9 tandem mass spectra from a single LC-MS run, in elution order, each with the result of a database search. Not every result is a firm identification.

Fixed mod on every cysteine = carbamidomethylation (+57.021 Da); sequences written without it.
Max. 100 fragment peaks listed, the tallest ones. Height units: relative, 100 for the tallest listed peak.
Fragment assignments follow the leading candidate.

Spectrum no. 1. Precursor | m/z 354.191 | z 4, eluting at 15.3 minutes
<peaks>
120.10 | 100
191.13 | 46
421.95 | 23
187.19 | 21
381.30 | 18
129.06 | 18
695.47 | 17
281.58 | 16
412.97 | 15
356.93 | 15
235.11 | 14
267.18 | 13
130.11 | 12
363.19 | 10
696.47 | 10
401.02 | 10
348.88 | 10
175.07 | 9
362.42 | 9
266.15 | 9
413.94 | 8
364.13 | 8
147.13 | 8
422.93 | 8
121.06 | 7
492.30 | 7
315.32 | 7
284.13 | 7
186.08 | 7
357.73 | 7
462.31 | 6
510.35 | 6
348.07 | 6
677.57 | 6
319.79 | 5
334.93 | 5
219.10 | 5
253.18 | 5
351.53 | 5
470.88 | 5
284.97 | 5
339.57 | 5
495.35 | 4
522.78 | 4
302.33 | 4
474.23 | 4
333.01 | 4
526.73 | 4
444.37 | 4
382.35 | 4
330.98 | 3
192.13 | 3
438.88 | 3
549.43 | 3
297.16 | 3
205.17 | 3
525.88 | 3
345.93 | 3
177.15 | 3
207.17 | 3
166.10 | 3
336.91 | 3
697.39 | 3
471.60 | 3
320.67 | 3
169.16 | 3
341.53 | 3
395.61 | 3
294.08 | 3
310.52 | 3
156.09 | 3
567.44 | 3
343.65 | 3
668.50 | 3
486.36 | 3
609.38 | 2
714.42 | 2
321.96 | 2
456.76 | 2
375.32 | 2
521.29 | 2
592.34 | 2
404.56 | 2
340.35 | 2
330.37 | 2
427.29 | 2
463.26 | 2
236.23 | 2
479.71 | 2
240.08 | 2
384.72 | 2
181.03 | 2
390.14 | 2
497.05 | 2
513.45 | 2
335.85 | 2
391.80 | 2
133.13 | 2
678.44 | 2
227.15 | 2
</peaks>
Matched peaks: no assignments
Putative IDs: no confident match

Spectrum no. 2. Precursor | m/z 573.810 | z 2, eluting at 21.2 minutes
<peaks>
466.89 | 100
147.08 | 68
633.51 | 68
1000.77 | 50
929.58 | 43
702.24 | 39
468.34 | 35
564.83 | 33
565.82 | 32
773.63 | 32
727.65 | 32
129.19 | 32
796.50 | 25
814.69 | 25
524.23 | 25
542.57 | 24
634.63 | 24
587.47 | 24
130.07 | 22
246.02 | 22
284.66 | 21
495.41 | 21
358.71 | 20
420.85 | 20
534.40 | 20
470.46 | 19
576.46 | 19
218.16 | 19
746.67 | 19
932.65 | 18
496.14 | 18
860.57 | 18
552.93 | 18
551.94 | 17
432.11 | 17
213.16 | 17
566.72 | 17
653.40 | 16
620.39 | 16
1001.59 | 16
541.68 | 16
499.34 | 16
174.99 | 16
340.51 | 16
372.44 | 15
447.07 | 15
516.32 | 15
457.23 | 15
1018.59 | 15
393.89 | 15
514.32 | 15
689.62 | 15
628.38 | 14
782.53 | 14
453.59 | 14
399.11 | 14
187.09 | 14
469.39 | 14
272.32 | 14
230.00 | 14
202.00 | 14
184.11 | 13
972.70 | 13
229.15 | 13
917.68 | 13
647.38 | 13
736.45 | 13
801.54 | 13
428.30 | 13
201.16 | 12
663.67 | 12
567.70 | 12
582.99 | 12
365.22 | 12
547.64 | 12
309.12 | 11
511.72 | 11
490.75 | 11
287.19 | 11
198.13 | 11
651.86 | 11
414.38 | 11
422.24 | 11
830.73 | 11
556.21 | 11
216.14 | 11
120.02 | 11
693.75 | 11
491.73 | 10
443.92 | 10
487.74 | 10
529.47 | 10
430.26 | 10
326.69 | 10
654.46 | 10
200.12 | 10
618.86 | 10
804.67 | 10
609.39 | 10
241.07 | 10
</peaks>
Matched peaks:
y1 +K	147.08
y2 +A	218.16
y9	932.65
y9^2	466.89
b5	587.47
b7 +IT	801.54
b9 +GA	929.58
b10 +A	1000.77
y1-H2O	129.19
a2	187.09
prec-H2O^2	564.83
b10+i	1001.59
Putative IDs:
1) VDTDRITGAAK (0.95)
Molecular formula: C47H83N15O18; Matched intensity: 23%; Order not fixed by the main ion series: V1-D2, T3-R5, I6-T7, G8-A9

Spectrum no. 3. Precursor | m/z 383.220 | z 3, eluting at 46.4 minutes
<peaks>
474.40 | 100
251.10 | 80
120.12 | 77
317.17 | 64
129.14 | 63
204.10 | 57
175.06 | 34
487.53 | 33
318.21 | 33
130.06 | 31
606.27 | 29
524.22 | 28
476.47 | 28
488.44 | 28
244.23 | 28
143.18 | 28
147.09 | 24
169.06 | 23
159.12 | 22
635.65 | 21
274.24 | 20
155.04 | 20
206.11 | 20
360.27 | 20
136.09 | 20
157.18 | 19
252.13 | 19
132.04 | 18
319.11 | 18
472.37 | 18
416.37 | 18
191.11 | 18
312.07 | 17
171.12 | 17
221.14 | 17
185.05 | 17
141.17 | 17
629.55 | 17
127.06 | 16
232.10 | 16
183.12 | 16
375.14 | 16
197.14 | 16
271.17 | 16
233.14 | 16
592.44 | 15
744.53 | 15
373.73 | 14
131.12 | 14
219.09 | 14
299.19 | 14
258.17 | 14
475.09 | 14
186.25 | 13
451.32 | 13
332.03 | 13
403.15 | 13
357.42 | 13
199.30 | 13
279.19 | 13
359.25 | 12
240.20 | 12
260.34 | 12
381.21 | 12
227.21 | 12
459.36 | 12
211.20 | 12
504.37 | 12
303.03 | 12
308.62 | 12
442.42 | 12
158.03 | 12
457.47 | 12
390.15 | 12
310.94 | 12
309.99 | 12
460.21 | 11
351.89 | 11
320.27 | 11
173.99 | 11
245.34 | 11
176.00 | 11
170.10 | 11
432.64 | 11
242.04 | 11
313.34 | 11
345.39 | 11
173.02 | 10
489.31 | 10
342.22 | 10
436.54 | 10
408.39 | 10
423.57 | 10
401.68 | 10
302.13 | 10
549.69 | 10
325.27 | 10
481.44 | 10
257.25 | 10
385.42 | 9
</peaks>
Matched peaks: no assignments
Putative IDs: unidentified

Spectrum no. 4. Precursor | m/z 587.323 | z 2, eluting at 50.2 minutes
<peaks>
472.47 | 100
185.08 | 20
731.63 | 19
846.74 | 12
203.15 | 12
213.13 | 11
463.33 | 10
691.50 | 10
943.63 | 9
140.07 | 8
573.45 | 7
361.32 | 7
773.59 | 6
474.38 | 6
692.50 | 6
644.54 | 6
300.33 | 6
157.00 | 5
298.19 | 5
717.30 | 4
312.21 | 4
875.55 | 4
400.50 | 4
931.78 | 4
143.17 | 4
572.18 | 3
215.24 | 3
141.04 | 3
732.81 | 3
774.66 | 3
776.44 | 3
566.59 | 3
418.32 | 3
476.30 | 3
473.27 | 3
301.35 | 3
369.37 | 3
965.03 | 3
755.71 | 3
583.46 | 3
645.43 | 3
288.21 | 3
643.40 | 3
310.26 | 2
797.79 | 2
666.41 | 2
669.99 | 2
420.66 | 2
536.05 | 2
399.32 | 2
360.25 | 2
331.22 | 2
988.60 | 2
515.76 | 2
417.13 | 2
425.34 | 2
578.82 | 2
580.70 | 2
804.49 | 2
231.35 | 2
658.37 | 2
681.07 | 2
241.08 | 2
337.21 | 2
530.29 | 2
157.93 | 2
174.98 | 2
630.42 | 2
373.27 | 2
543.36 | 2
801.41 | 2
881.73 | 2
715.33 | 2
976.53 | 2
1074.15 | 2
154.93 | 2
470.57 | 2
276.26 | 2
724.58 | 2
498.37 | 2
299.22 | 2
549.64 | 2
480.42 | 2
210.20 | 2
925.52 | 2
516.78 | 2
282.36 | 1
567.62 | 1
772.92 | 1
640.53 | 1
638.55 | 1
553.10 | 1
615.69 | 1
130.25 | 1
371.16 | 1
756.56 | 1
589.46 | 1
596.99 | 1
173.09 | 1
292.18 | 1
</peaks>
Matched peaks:
y3 +TLK	361.32
y4 +I	474.38
y5 +V	573.45
y6 +A	644.54
y7 +S	731.63
y8 +D	846.74
y9 +P	943.63
y9^2	472.47
y9-H2O^2	463.33
b2-H2O	213.13
b3-H2O	310.26
b4-H2O	425.34
a2	203.15
a3	300.33
y6+i	645.43
y7+i	732.81
Putative IDs:
1) ETPDSAVITLK (0.95)
Molecular formula: C51H88N12O19; Matched intensity: 48%; Order not fixed by the main ion series: E1-T2, T9-K11

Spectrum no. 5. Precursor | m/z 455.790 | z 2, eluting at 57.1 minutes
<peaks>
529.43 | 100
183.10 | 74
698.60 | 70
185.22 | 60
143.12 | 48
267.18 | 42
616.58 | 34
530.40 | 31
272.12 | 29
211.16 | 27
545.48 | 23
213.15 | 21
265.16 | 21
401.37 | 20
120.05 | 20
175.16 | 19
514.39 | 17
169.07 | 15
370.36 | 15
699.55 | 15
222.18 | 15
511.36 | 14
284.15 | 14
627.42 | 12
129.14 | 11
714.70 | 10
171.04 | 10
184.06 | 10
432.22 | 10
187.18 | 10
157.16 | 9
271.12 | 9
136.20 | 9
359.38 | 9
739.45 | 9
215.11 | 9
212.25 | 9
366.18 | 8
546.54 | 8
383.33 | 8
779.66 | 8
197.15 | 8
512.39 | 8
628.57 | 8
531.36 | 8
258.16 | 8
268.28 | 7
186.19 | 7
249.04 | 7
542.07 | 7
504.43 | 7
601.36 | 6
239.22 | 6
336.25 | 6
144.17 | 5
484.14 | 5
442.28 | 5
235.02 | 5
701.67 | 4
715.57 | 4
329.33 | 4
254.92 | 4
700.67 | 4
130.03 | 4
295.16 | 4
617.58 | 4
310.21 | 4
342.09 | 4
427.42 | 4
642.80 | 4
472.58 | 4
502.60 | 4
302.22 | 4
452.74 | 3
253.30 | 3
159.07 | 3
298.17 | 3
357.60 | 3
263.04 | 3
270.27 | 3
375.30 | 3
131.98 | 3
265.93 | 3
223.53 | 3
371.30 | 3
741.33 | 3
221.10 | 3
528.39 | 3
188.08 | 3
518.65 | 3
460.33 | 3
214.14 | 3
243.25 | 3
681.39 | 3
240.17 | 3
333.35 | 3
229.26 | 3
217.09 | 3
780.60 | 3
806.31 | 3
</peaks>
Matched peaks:
y1 +R	175.16
y2 +P	272.12
y3 +E	401.37
y4 +L	514.39
y5 +L	627.42
y6 +A	698.60
b2 +LV	213.15
b3 +A	284.15
y1-H2O	157.16
y3-H2O	383.33
a2	185.22
y6+i	699.55
Putative IDs:
1) LVALLEPR (0.95)
Molecular formula: C42H75N11O11; Matched intensity: 25%; Organism: Methylorubrum extorquens; Order not fixed by the main ion series: L1-V2

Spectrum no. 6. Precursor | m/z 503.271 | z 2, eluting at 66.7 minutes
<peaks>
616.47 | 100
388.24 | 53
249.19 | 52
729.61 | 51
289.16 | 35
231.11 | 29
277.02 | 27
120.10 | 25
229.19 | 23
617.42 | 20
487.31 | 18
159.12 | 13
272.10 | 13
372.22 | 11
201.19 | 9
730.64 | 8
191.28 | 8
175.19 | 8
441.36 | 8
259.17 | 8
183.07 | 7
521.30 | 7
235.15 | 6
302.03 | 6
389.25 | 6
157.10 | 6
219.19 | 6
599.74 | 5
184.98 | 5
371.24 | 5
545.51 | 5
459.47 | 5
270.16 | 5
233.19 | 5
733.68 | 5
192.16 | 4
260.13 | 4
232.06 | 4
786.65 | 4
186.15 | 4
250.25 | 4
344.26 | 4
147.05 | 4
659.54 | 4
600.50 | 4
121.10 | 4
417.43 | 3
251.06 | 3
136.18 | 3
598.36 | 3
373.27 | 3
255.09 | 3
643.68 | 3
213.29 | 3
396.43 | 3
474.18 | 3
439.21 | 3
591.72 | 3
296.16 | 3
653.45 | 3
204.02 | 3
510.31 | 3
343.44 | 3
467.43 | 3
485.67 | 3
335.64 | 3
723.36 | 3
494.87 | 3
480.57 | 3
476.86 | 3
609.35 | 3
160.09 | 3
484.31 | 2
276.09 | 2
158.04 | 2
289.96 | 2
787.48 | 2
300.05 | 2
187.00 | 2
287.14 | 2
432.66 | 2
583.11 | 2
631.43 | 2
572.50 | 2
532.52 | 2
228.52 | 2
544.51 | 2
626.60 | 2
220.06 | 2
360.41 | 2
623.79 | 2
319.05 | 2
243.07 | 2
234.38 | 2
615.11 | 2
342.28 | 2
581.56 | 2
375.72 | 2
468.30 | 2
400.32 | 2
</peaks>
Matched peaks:
y1 +R	175.19
y2 +N	289.16
y3 +V	388.24
y5 +DL	616.47
y6 +L	729.61
b2 +EF	277.02
y2-NH3	272.10
b2-H2O	259.17
b3-H2O	372.22
b4-H2O	487.31
a2	249.19
immonium F	120.10
b3-H2O+i	373.27
y3+i	389.25
y5+i	617.42
y6+i	730.64
Putative IDs:
1) EFLDLVNR (0.98)
Molecular formula: C45H72N12O14; Matched intensity: 56%; Order not fixed by the main ion series: E1-F2, D4-L5

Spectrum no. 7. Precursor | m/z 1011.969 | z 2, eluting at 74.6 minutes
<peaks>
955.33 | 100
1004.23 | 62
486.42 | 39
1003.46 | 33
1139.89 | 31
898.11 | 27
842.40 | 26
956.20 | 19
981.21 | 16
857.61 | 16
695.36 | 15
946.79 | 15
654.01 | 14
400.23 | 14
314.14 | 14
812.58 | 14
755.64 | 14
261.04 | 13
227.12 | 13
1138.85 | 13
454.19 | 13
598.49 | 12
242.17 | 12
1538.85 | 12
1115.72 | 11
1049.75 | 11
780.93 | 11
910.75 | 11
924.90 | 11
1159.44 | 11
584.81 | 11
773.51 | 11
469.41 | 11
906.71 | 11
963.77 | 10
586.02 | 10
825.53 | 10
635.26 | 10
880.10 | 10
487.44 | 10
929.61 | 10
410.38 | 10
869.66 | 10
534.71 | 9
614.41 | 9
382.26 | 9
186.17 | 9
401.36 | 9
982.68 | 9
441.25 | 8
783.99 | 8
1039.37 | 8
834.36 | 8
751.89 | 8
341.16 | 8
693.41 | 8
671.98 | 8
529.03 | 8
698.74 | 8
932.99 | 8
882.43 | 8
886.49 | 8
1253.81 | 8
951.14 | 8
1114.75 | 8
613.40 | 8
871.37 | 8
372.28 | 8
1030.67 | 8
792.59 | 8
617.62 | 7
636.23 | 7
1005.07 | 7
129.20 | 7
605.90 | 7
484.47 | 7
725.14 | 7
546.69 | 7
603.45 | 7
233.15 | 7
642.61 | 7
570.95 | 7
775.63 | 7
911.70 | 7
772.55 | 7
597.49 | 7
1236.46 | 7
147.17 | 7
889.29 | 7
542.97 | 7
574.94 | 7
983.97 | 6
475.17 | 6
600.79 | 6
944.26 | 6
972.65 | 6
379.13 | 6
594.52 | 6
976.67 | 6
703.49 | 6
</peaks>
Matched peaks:
y1 +K	147.17
y4 +PEL	486.42
y10	1138.85
y13^2 +NHL	751.89
b2 +EM	261.04
b5 +FLN	635.26
b6 +H	772.55
y1-H2O	129.20
y2-H2O	242.17
y3-NH3	372.28
y4-NH3	469.41
y5-H2O	597.49
y5-NH3	598.49
b8-H2O	1030.67
a2	233.15
a7	857.61
prec-H2O^2	1003.46
y4+i	487.44
Putative IDs:
1) EMFLNHLYGGMDEPELK (0.70)

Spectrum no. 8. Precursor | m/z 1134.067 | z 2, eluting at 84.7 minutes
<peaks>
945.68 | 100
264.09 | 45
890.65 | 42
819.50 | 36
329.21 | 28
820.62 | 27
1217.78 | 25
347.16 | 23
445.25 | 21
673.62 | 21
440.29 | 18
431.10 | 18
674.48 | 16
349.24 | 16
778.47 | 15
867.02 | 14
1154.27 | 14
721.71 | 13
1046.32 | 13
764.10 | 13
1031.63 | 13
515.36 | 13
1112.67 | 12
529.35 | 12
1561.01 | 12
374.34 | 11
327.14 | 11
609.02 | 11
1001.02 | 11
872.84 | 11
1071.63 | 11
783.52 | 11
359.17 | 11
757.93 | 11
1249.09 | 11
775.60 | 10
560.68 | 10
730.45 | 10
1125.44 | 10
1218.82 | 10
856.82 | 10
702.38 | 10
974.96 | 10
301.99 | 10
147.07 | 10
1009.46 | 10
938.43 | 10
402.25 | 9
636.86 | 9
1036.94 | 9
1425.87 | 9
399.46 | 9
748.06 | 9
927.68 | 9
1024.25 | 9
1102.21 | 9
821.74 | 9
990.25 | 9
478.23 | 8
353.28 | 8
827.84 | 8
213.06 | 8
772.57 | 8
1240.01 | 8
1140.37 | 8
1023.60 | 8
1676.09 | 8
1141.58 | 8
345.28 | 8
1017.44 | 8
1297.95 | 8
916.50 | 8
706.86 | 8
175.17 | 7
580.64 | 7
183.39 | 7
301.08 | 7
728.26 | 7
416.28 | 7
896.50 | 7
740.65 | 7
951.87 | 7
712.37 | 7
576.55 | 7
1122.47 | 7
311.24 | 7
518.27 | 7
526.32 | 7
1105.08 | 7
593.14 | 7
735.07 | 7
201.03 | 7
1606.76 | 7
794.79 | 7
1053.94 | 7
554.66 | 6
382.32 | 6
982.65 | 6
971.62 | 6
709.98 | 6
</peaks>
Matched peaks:
y1 +R	175.17
y3 +QA	374.34
y4 +G	431.10
b2 +LS	201.03
b7	730.45
b9 +LQ	971.62
b14	1606.76
b7-H2O	712.37
a4	359.17
a7	702.38
Putative IDs:
1) LSGEEDVLQYPVYLTEGQAR (0.45)

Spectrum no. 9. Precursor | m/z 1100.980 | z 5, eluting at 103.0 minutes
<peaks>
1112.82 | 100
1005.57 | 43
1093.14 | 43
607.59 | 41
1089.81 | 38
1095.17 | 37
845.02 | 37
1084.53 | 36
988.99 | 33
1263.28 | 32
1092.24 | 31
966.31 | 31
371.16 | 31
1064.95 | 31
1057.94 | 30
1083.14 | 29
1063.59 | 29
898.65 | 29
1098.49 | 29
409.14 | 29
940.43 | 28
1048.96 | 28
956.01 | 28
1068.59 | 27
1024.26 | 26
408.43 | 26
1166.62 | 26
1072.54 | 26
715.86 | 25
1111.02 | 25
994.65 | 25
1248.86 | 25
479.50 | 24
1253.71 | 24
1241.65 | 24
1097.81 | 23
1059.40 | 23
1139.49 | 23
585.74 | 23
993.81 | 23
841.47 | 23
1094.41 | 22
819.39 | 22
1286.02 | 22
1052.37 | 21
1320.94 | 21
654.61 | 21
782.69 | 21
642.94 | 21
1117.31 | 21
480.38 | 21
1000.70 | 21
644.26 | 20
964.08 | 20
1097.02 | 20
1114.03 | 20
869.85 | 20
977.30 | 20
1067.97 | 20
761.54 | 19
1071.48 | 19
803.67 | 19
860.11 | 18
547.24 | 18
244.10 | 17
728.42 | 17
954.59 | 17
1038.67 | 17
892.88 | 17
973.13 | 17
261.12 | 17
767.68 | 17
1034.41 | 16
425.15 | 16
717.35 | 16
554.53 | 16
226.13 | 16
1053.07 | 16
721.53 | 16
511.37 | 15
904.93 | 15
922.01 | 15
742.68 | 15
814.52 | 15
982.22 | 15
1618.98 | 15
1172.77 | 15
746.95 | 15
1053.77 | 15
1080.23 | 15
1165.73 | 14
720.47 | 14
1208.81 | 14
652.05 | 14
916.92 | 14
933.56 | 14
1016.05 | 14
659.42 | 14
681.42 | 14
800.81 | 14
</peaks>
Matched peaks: no assignments
Putative IDs: no peptide assigned

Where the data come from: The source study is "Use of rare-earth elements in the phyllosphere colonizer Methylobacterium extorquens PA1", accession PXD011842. Sample from Methylorubrum extorquens PA1. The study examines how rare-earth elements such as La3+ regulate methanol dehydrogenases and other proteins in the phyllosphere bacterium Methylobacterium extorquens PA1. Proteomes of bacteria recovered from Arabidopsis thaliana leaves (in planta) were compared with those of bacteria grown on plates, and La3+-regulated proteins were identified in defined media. Experimental condition: strain: PA1; material: bacterial cells. Cleavage enzyme: trypsin. The mass spectrometer used was Orbitrap Fusion, with HCD as the fragmentation method. Fragment tolerance: 0.5 m/z.